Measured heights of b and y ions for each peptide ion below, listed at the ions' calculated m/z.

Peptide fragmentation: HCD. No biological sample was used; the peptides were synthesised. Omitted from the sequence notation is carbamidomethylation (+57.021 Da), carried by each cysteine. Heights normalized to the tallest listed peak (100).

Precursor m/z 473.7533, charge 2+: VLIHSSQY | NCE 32
  182.0812 = 100 <y_1>
  213.1598 = 48 <b_2>
  275.6710 = 4 <b_5²⁺>
  310.1397 = 5 <y_2>
  463.3027 = 34 <b_4>
  550.3348 = 25 <b_5>
  621.2627 = 19 <y_5>
  637.3668 = 17 <b_6>
  734.3468 = 23 <y_6>
  765.4254 = 20 <b_7>
  847.4308 = 17 <y_7>

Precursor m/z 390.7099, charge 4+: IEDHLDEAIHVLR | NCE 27
  175.1190 = 17 <y_1>
  243.1339 = 7 <b_2>
  262.6688 = 100 <y_4²⁺>
  288.2030 = 26 <y_2>
  319.2108 = 12 <y_5²⁺>
  354.7294 = 16 <y_6²⁺>
  358.1609 = 3 <b_3>
  387.2714 = 81 <y_3>
  401.5595 = 67 <y_10³⁺>
  419.2507 = 14 <y_7²⁺>
  439.9019 = 43 <y_11³⁺>
  476.7642 = 36 <y_8²⁺>
  482.9160 = 84 <y_12³⁺>
  495.2198 = 10 <b_4>
  524.3303 = 88 <y_4>
  533.3062 = 36 <y_9²⁺>
  601.8356 = 10 <y_10²⁺>
  637.4144 = 14 <y_5>
  659.3491 = 3 <y_11²⁺>
  708.4515 = 7 <y_6>
  837.4941 = 5 <y_7>
  923.4105 = 14 <b_8>
  952.5211 = 5 <y_8>

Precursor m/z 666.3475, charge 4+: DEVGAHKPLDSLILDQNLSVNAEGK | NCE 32
  147.1128 = 5 <y_1>
  204.1343 = 19 <y_2>
  245.0768 = 27 <b_2>
  309.1663 = 1 <y_6²⁺>
  333.1768 = 11 <y_3>
  344.1452 = 5 <b_3>
  401.1667 = 2 <b_4>
  404.2140 = 12 <y_4>
  472.2038 = 3 <b_5>
  518.2569 = 32 <y_5>
  531.7643 = 3 <b_10²⁺>
  535.2824 = 3 <b_15³⁺>
  575.2804 = 4 <b_11²⁺>
  609.2627 = 4 <b_6>
  615.9829 = 2 <b_17³⁺>
  617.3253 = 38 <y_6>
  631.8224 = 39 <b_12²⁺>
  653.6776 = 2 <b_18³⁺>
  688.3644 = 44 <b_13²⁺>
  704.3574 = 100 <y_7>
  737.3577 = 8 <b_7>
  744.9065 = 19 <b_14²⁺>
  802.4199 = 31 <b_15²⁺>
  817.4414 = 16 <y_8>
  858.4442 = 2 <y_16²⁺>
  866.4492 = 15 <b_16²⁺>
  923.4707 = 15 <b_17²⁺>
  931.4843 = 8 <y_9>
  947.4945 = 3 <b_9>
  1062.5215 = 5 <b_10>
  1131.6080 = 2 <y_21²⁺>
  1262.6376 = 6 <b_12>
  1375.7216 = 7 <b_13>
  1488.8057 = 2 <b_14>
  1603.8326 = 1 <b_15>

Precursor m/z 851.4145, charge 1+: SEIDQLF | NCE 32
  166.0863 = 20 <y_1>
  217.0819 = 100 <b_2>
  279.1703 = 14 <y_2>
  330.1660 = 47 <b_3>
  445.1929 = 45 <b_4>
  573.2515 = 29 <b_5>
  686.3356 = 22 <b_6>

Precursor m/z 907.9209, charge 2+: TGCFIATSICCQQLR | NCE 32
  175.1190 = 14 <y_1>
  319.1071 = 37 <b_3>
  466.1755 = 21 <b_4>
  544.3202 = 3 <y_4>
  579.2595 = 9 <b_5>
  650.2966 = 3 <b_6>
  704.3508 = 13 <y_5>
  864.3815 = 37 <y_6>
  977.4655 = 18 <y_7>
  1064.4976 = 51 <y_8>
  1165.5453 = 74 <y_9>
  1236.5824 = 100 <y_10>
  1349.6664 = 30 <y_11>
  1496.7349 = 12 <y_12>

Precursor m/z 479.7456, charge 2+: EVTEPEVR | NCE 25
  175.1190 = 4 <y_1>
  229.1183 = 13 <b_2>
  250.6450 = 11 <y_4²⁺>
  274.1874 = 8 <y_2>
  330.1660 = 2 <b_3>
  365.6901 = 6 <y_6²⁺>
  403.2299 = 2 <y_3>
  459.2086 = 1 <b_4>
  500.2827 = 100 <y_4>
  629.3253 = 12 <y_5>
  730.3730 = 41 <y_6>

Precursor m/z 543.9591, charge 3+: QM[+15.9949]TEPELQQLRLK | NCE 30
  147.1128 = 4 <y_1>
  260.1969 = 3 <y_2>
  276.1013 = 3 <b_2>
  393.2532 = 2 <y_6²⁺>
  416.2980 = 5 <y_3>
  449.7953 = 10 <y_7²⁺>
  506.1915 = 3 <b_4>
  514.3166 = 2 <y_8²⁺>
  529.3820 = 10 <y_4>
  562.8430 = 100 <y_9²⁺>
  627.3643 = 7 <y_10²⁺>
  657.4406 = 18 <y_5>
  677.8881 = 22 <y_11²⁺>
  732.2869 = 5 <b_6>
  751.4058 = 3 <y_12²⁺>
  785.4992 = 12 <y_6>
  898.5833 = 6 <y_7>
  1027.6259 = 2 <y_8>
  1124.6786 = 4 <y_9>

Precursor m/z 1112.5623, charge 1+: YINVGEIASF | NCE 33
  253.1183 = 5 <y_2>
  277.1547 = 5 <b_2>
  324.1554 = 3 <y_3>
  391.1976 = 100 <b_3>
  490.2660 = 15 <b_4>
  547.2875 = 7 <b_5>
  676.3301 = 20 <b_6>
  789.4141 = 5 <b_7>
  860.4512 = 3 <b_8>